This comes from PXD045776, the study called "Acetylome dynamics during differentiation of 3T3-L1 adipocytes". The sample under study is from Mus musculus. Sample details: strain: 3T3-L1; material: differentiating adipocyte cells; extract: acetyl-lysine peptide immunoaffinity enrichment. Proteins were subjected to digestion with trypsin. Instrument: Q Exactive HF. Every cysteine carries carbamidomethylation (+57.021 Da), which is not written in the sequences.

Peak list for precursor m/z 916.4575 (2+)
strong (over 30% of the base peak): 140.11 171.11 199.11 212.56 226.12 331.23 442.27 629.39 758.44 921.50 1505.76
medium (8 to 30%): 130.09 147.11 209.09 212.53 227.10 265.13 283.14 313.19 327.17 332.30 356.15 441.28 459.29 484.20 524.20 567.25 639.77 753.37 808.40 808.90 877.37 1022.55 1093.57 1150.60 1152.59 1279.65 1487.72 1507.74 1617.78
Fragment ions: y_1 +K 147.11 | y_2 +K[Propionyl] 331.23 | y_3 +Q 459.29 | y_5 +GI 629.39 | y_6 +E 758.44 | y_7 +Y 921.50 | y_8 +T 1022.55 | y_9 +A 1093.57 | y_10 +G 1150.60 | y_11 +E 1279.65 | y_13 +PE 1505.76 | y_13(2+) 753.37 | b_2 +TP 199.11 | b_3 +Q 327.17 | y_1-NH3 130.09 | y_3-H2O 441.28 | y_3-NH3 442.27 | y_13-H2O 1487.72 | y_14-H2O(2+) 808.40 | a_2 171.11 | int(PQ) 226.12 | int(PE) 227.10 | int(QK[Propionyl]) 313.19 | int(QPEE) 484.20 | y_14-H2O(2+) iso1 808.90
Peptide candidates: {"TPQPEEGATYEGIQK[Propionyl]K": 0.90}
Chemical formula: C80H126N20O29
Mass error: +0.3 ppm
Measured neutral mass: 1830.900 Da